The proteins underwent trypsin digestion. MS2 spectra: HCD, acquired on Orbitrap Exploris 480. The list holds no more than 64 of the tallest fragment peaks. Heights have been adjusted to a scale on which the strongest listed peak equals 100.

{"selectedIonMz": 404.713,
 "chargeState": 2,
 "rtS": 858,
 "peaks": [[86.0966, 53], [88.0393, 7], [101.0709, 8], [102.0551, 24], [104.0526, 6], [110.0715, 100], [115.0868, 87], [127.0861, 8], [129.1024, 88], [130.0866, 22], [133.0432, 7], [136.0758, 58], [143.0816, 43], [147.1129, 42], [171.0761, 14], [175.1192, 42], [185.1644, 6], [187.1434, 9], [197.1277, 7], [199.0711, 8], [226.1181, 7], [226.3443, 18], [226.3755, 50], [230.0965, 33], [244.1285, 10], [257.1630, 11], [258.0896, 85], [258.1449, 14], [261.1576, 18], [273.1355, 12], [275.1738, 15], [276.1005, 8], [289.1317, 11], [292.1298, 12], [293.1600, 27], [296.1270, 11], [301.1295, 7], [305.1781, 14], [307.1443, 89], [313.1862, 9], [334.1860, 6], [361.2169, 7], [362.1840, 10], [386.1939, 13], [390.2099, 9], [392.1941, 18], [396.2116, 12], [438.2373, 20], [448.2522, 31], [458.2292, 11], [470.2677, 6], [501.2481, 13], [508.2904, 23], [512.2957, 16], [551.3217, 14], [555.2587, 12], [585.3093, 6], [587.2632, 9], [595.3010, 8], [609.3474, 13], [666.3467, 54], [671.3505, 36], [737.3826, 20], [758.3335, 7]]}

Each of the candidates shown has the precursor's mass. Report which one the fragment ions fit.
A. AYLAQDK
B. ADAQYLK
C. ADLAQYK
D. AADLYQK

The answer is D, AADLYQK.

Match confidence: high, 99%
Assignments: 129.10 -> y(1)-H2O, 115.09 -> a(2), 136.08 -> immonium Y, 666.35 -> y(5), 86.10 -> immonium L/I, 143.08 -> b(2), 147.11 -> y(1), 130.09 -> y(1)-NH3, 438.24 -> y(3), 737.38 -> y(6), 275.17 -> y(2), 258.14 -> y(2)-NH3, 551.32 -> y(4), 257.16 -> y(2)-H2O, 101.07 -> immonium Q, 88.04 -> immonium D